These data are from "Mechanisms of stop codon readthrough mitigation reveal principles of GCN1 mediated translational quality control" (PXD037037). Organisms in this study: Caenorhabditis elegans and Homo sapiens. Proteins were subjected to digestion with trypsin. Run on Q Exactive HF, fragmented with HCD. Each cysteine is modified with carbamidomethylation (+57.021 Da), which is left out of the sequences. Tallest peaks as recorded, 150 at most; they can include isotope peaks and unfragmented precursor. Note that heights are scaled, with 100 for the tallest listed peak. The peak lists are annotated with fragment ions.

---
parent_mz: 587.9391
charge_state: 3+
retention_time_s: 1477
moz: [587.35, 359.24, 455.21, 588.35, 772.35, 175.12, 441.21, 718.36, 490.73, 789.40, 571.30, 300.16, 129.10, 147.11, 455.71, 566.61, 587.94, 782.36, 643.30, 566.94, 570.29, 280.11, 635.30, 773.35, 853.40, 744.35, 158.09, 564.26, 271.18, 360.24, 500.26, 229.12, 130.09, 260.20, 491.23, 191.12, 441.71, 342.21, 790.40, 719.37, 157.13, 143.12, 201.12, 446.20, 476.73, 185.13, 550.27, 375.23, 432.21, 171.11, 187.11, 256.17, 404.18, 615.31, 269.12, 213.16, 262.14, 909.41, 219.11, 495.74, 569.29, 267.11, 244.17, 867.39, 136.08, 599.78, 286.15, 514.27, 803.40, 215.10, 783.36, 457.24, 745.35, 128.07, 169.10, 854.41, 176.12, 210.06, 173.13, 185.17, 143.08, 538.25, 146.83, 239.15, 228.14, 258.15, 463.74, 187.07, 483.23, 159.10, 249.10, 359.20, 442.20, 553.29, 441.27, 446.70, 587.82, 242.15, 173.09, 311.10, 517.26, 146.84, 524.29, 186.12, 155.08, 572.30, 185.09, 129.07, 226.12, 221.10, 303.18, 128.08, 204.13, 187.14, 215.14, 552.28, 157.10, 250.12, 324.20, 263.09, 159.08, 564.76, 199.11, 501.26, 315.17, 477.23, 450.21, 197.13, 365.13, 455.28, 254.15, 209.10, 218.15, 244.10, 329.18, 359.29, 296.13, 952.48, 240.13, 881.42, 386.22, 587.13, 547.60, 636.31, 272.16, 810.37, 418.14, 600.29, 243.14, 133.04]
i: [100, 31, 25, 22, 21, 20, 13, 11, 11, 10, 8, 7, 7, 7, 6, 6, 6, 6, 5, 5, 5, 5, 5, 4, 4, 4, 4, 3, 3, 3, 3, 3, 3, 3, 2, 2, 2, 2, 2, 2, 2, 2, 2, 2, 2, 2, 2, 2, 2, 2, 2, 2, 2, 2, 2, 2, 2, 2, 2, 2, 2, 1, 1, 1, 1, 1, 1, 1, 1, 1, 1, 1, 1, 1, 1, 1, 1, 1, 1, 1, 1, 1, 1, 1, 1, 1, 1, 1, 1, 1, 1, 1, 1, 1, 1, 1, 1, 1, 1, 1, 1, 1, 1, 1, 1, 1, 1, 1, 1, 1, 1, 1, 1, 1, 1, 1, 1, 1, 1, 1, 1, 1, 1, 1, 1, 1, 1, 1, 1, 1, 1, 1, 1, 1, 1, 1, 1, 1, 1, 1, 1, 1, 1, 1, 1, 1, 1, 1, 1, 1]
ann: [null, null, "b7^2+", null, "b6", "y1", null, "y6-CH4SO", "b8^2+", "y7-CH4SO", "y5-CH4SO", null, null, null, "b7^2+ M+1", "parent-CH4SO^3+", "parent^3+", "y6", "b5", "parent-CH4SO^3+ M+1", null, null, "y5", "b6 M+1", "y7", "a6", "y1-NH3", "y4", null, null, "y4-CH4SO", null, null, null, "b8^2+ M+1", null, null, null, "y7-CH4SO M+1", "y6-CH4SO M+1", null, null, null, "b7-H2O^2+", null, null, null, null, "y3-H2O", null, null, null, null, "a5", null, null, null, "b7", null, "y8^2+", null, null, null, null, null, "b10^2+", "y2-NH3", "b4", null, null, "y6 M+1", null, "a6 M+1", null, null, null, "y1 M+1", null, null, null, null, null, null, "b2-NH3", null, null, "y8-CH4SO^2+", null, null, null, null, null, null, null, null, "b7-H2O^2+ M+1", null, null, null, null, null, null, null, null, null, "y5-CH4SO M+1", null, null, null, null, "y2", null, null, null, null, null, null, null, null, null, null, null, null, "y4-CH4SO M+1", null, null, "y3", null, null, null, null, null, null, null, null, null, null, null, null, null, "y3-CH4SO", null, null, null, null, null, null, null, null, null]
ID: VREEEEHAFANM[Oxidation]QR
Confidence: 99%
Modified residues: oxidation on M12
Theoretical neutral mass: 1760.7900 Da
Precursor error: +3.1 ppm
Explained intensity: 38%
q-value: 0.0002
Species: Caenorhabditis elegans